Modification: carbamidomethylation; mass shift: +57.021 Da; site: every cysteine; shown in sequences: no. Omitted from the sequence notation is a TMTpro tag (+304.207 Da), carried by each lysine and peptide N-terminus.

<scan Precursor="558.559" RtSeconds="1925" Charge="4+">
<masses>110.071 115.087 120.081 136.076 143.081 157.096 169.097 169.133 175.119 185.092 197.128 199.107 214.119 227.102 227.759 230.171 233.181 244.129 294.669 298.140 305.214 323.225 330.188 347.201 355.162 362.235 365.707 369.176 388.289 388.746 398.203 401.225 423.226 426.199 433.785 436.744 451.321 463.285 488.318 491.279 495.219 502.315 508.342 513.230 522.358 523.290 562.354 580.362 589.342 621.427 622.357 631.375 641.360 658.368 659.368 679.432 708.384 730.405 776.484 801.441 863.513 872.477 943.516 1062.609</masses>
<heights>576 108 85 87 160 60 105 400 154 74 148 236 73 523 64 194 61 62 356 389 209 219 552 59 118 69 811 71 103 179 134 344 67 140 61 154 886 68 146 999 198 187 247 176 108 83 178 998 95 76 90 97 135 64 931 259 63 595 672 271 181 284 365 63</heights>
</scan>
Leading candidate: GEPAAAAAPEAGASPVEK - 0.99
Chemical formula: C85[13C]14H161N21[15N]4O32; Bonds covered: 13 of 17; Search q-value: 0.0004; Species: Homo sapiens; Residues whose order the peaks leave open: P3-A4, P9-E10, A11-A13
Identified fragments: 451.321 y1, 580.362 y2, 679.432 y3, 776.484 y4, 388.746 y4++, 863.513 y5, 1062.609 y8, 362.235 b1, 491.279 b2, 659.368 b4, 730.405 b5, 801.441 b6, 872.477 b7, 943.516 b8, 562.354 y2-H2O, 523.290 y8-NH3++, 641.360 b4-H2O, 463.285 a2, 631.375 a4, 115.087 int. AA-CO, 143.081 int. AA, 157.096 int. SP-CO, 169.097 int. PA, 169.133 int. PV-CO, 185.092 int. SP, 197.128 int. PV, 199.107 int. EP-CO, 214.119 int. AAA, 227.102 int. EP, 298.140 int. EPA, 355.162 int. PEAG, 369.176 int. EPAA, 426.199 int. PEAGA, 513.230 int. PEAGAS, 305.214 cleaved tag

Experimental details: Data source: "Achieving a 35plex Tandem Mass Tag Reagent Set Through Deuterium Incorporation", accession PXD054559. Species of origin: Homo sapiens. Conditions of this sample: material: cells. The digesting enzyme was trypsin. Peptide fragmentation: HCD.